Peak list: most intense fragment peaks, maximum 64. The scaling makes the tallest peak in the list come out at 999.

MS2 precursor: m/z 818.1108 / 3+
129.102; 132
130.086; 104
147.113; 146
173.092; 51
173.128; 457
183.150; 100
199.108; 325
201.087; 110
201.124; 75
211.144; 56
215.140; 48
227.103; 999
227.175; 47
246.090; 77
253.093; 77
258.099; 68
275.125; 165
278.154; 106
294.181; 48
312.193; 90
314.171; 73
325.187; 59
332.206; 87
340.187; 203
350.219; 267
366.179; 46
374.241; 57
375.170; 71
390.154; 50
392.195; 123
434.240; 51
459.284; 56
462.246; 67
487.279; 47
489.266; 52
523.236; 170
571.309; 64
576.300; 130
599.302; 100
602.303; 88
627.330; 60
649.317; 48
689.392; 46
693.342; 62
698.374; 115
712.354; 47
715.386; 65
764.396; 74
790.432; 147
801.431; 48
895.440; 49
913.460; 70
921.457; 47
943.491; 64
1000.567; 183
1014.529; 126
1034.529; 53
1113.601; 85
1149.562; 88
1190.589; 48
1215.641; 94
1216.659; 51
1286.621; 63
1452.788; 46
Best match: SLPEIPINHHVSQPITLSDQVK
Confidence in the match: 90%
Lower-ranked matches: n/a
Formula: C109H178N30O34
Calculated monoisotopic mass: 2451.3122 Da
Precursor error: -0.7 ppm
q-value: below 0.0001
Observed mass: 2451.311 Da
Residues the ladder does not order: S1-L2, P3-Q13, P14-I15, T16-L17, Q20-V21
Assignments: 147.11 y1+, 374.24 y3+, 489.27 y4+, 576.30 y5+, 790.43 y7+, 1000.57 y9+, 201.12 b2+, 129.10 y1-H2O+, 130.09 y1-NH3+, 173.13 a2+, 294.18 internal PIT-H2O, 312.19 internal PIT, 325.19 internal PIN, 340.19 internal LPE, 462.25 internal PINH, 599.30 internal PINHH, 698.37 internal PINHHV
Probable co-eluting peptide: LVHHDIIDAVMNMK (2+, m/z 818.42): 278.15 y2+, 350.22 b3+, 392.20 y3+, 487.28 b4+, 523.24 y4+, 602.30 b5+, 693.34 y6+, 715.39 b6+, 921.46 y8+, 1113.60 b10+, 1149.56 y10+, 1286.62 y11+

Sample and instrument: Organisms in this study: Candida albicans and Proteus mirabilis HI4320. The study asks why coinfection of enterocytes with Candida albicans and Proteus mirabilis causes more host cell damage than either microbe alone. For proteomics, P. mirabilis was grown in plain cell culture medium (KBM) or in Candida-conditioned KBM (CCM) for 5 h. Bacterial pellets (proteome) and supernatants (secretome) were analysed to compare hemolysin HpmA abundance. The sample: strain: HI4320; medium: KBM cell culture medium; treatment: none (unconditioned medium); time: 5 h. Proteolytic enzyme: trypsin. The instrument was Q Exactive HF.